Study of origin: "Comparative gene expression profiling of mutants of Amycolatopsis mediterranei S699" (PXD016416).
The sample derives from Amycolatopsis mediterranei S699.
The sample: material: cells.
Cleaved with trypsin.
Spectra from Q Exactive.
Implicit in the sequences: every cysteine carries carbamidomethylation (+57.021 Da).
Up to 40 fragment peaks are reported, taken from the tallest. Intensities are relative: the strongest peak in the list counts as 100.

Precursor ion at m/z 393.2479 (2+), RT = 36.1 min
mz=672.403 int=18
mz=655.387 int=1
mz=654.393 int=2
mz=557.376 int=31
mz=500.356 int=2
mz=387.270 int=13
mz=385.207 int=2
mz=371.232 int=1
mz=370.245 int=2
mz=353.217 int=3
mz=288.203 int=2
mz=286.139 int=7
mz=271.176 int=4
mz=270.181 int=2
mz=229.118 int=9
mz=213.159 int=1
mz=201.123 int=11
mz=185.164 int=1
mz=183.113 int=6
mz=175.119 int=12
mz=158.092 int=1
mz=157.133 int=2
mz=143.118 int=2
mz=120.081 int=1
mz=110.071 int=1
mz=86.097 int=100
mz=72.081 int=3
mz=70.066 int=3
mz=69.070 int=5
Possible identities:
1) IDGIVIR - 0.99
Modified residues: none | Formula: C35H64N10O10 | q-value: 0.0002 | From protein: Beta-phosphoglucomutase (RAM_15150, A0A9R0U8D6) | Taxon: Amycolatopsis mediterranei | Order not fixed by the main ion series: none
Fragment assignments: 86.097 (Imm-L/I) | 557.376 (y5) | 672.403 (y6) | 387.270 (y3) | 175.119 (y1) | 201.123 (a2) | 229.118 (b2) | 286.139 (b3) | 271.176 (y2-NH3) | 72.081 (Imm-V) | 288.203 (y2) | 654.393 (y6-H2O) | 370.245 (y3-NH3) | 270.181 (int(GIV)) | 385.207 (int(DGIV)) | 500.356 (y4) | 213.159 (int(IV)) | 185.164 (int(IV-CO)) | 158.092 (y1-NH3)